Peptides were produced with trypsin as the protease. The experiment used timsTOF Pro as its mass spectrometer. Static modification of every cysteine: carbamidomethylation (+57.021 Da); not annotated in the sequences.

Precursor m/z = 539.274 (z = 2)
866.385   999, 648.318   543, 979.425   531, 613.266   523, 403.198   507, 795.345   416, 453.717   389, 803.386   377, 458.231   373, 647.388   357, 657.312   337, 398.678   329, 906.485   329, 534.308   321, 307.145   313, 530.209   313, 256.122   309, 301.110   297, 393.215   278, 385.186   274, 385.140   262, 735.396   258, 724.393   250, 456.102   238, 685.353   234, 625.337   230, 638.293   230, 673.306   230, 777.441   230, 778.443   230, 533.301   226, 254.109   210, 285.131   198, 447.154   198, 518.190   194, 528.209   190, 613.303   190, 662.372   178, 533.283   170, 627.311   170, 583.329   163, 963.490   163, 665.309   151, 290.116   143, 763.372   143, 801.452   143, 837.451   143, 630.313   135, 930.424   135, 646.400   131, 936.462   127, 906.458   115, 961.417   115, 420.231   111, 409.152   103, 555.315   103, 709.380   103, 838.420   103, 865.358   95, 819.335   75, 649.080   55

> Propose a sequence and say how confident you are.
1. NGEMILICK [firm]

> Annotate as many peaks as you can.
mz,ion
290.12,y2-17
307.15,y2
420.23,y3
646.40,y5
777.44,y6
778.44,y6 iso1
906.49,y7

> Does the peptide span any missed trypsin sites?
None present.